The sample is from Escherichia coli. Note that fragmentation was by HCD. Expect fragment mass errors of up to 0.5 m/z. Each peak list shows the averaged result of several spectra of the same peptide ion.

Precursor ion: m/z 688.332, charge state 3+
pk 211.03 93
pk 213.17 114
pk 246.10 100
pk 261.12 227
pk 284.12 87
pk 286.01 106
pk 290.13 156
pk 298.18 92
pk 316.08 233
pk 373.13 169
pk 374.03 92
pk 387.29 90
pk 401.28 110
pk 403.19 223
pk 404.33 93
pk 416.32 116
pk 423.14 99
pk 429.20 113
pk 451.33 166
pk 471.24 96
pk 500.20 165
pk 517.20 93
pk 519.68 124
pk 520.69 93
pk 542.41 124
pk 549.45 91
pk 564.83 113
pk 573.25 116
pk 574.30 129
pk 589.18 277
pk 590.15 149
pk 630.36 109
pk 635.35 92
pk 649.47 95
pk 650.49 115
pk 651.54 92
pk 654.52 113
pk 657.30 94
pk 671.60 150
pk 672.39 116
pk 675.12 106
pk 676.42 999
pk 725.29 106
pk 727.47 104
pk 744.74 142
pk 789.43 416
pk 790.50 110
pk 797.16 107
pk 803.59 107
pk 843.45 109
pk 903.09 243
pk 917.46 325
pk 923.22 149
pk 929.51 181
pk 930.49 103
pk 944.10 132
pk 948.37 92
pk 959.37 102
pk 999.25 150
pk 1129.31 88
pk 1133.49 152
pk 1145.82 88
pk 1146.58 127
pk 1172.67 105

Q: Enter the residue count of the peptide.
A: The peptide is 17 residues long.

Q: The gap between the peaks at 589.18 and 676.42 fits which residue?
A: It works out to 87.24, which fits serine (S) (residue mass 87.03).

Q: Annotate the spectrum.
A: 290.13 [y(2)]; 403.19 [y(3)]; 542.41 [b(5)]; 589.18 [y(4)]; 657.30 [b(6)]; 676.42 [y(5)]; 789.43 [y(6)]; 790.50 [y(6) isotope]; 843.45 [b(7)]; 917.46 [y(7)]; 1133.49 [y(9)]; 1146.58 [b(10)]

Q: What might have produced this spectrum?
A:
1) IKGENDWSSEQLSWLDR (0.99)

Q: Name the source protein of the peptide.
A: Type I restriction enzyme EcoKI endonuclease subunit (hsdR, P08956), residues 1100 to 1116.